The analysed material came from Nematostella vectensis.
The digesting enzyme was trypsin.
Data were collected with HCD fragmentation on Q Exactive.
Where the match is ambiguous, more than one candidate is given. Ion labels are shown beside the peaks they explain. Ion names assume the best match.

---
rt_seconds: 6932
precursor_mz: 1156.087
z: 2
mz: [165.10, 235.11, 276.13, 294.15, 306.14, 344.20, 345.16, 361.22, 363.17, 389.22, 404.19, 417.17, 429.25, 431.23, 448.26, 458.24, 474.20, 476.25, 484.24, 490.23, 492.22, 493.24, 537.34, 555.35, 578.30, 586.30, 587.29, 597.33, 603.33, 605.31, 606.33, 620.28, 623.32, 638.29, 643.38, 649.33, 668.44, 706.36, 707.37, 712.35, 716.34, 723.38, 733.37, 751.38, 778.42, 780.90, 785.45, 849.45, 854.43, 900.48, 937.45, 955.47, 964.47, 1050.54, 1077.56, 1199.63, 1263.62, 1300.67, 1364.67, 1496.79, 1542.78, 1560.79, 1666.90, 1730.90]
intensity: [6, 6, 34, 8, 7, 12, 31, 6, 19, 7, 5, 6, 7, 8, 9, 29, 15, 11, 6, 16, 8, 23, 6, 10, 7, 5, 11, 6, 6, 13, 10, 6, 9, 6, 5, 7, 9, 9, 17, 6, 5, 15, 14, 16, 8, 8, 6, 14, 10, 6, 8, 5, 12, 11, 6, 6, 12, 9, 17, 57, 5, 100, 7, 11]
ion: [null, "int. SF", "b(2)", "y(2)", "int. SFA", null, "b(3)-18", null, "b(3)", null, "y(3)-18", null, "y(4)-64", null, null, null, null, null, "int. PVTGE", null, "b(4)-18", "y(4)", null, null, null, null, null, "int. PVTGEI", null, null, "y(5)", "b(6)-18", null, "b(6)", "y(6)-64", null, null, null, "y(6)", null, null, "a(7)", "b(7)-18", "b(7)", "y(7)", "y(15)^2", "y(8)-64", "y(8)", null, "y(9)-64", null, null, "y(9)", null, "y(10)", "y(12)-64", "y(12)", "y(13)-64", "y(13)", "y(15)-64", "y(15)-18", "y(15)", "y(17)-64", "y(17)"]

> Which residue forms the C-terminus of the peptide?
K, that is, lysine.

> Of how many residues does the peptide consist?
Residue count: 22.

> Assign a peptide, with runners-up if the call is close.
FQSFAGLPVTGEIDAATIAQM(ox)K
Confidence: confident
Not ruled out: none in contention

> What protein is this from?
Peptidoglycan binding-like domain-containing protein (NEMVEDRAFT_v1g214361, A7SM14), residues 196 to 217 (shared; other genes: 2).

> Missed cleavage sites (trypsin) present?
Zero missed sites.